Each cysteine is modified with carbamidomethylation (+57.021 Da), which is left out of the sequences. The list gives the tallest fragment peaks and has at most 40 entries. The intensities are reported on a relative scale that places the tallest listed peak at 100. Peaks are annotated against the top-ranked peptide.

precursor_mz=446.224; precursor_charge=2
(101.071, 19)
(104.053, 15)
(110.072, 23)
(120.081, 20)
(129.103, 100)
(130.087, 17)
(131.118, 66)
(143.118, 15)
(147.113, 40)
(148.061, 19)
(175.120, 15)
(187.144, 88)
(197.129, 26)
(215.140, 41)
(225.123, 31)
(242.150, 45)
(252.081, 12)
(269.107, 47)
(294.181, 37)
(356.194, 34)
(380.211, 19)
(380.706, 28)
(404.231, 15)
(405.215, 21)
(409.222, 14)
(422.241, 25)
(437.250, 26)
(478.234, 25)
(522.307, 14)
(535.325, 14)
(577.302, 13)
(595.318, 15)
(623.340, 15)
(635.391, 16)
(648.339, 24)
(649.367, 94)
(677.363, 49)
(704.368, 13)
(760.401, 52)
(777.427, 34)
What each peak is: y1 +E = 148.061; y5 = 623.340; y6 +H = 760.401; y6^2 = 380.706; b2 +MH = 269.107; imm M = 104.053; imm H = 110.072; imm F = 120.081
Best match: MHFSLKE
Assignment confidence: fairly confident
Formula: C40H62N10O11S
Theoretical neutral mass: 890.4320 Da
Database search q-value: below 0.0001
Source protein: General transcription factor IIF subunit 1 (Gtf2f1, Q3THK3)
Protein positions: 502-508
Organism: Mus musculus
Precursor neutral mass: 890.433 Da

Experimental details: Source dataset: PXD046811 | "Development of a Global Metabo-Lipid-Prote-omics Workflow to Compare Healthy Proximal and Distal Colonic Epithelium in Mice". Sample origin: Mus musculus. Recorded for this sample: genotype: wild type; health: healthy. Cleavage enzyme: trypsin. These are HCD spectra acquired on Q Exactive HF-X.